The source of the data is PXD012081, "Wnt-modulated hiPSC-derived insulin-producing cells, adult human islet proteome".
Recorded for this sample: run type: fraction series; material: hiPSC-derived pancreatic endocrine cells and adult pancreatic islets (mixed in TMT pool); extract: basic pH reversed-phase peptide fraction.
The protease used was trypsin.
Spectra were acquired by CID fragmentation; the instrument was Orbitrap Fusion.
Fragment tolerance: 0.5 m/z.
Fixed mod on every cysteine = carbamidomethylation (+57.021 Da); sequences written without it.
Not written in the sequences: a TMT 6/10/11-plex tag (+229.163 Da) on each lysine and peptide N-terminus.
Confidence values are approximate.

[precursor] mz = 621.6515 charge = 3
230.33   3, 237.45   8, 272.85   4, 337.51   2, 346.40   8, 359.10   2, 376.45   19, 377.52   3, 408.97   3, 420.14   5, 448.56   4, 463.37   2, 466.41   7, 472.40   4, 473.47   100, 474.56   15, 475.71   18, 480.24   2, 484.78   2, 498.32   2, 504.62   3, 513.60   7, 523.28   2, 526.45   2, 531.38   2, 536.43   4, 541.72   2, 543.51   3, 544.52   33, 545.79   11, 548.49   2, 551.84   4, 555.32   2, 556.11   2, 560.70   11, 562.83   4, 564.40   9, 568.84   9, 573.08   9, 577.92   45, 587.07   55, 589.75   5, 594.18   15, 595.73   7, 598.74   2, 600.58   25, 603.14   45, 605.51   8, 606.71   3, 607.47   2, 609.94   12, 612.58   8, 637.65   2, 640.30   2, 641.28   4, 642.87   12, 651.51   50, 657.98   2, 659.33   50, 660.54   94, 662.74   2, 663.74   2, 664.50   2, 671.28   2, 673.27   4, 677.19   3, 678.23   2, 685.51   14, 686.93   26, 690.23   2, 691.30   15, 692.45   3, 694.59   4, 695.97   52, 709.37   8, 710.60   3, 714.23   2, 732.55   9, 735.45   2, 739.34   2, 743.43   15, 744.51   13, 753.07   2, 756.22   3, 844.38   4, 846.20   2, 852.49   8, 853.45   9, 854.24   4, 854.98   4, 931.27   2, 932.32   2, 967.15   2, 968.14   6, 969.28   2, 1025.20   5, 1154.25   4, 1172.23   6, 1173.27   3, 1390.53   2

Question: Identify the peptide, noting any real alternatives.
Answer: EGENPPDGFM[Oxidation]APK, probability 0.99

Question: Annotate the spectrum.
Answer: 376.45 y1, 377.52 y1 isotope, 448.56 y6++, 473.47 y2, 474.56 y2 isotope, 475.71 b7-H2O++, 544.52 y3, 577.92 b9-H2O++, 587.07 b9++, 594.18 y9-H2O++, 603.14 y9++, 651.51 b10-H2O++, 659.33 b4, 686.93 b11-H2O++, 691.30 y4, 692.45 y4 isotope, 695.97 b11++, 753.07 y12++, 853.45 b6